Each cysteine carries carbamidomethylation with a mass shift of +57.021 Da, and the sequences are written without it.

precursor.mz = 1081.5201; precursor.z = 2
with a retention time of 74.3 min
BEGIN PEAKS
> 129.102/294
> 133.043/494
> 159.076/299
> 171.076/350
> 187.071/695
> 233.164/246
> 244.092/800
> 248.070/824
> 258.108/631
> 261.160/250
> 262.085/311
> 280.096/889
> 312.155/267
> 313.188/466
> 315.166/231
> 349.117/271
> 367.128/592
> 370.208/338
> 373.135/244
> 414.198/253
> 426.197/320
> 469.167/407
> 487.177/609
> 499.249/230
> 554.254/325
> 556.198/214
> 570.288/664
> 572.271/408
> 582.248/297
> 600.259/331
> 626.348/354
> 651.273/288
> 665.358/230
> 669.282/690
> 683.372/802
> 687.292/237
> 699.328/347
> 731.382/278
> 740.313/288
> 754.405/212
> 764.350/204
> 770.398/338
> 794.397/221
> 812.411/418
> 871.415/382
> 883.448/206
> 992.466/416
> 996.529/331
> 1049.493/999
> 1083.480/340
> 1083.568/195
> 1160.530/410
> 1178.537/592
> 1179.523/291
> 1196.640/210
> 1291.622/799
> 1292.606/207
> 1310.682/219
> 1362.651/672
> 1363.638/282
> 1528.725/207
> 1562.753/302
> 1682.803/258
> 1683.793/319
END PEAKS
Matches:
#1 DAGEGGLSLAIEGPSKAEISCT | very strong
Mods: only the fixed ones; Elemental formula: C89H148N24O36S; Mass error: +2.2 ppm; Share of listed intensity explained: 59%; Bonds covered: 13 of 21; Protein match: Filamin-A (FLNA, P21333); Neutral mass: 2161.026 Da
Annotation:
BEGIN PEAKS
> 129.102/294 = unassigned
> 133.043/494 = immonium C(cam)
> 159.076/299 = a2+
> 171.076/350 = unassigned
> 187.071/695 = b2+
> 233.164/246 = unassigned
> 244.092/800 = b3+
> 248.070/824 = int(SC)
> 258.108/631 = int(AGE)
> 261.160/250 = unassigned
> 262.085/311 = y2-H2O+
> 280.096/889 = y2+
> 312.155/267 = unassigned
> 313.188/466 = int(PSK)
> 315.166/231 = int(GGLS)
> 349.117/271 = y3-H2O+
> 367.128/592 = y3+
> 370.208/338 = int(GPSK)
> 373.135/244 = b4+
> 414.198/253 = unassigned
> 426.197/320 = unassigned
> 469.167/407 = b6-H2O+
> 487.177/609 = b6+
> 499.249/230 = unassigned
> 554.254/325 = unassigned
> 556.198/214 = unassigned
> 570.288/664 = unassigned
> 572.271/408 = a7+
> 582.248/297 = b7-H2O+
> 600.259/331 = b7+
> 626.348/354 = int(PSKAEI)
> 651.273/288 = unassigned
> 665.358/230 = unassigned
> 669.282/690 = b8-H2O+
> 683.372/802 = unassigned
> 687.292/237 = b8+
> 699.328/347 = unassigned
> 731.382/278 = unassigned
> 740.313/288 = unassigned
> 754.405/212 = unassigned
> 764.350/204 = unassigned
> 770.398/338 = unassigned
> 794.397/221 = unassigned
> 812.411/418 = unassigned
> 871.415/382 = b10+
> 883.448/206 = unassigned
> 992.466/416 = y9+
> 996.529/331 = unassigned
> 1049.493/999 = y10+
> 1083.480/340 = unassigned
> 1083.568/195 = unassigned
> 1160.530/410 = y11-H2O+
> 1178.537/592 = y11+
> 1179.523/291 = unassigned
> 1196.640/210 = unassigned
> 1291.622/799 = y12+
> 1292.606/207 = unassigned
> 1310.682/219 = unassigned
> 1362.651/672 = y13+
> 1363.638/282 = unassigned
> 1528.725/207 = unassigned
> 1562.753/302 = unassigned
> 1682.803/258 = unassigned
> 1683.793/319 = unassigned
END PEAKS

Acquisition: organism=Homo sapiens. Fragmentation: HCD.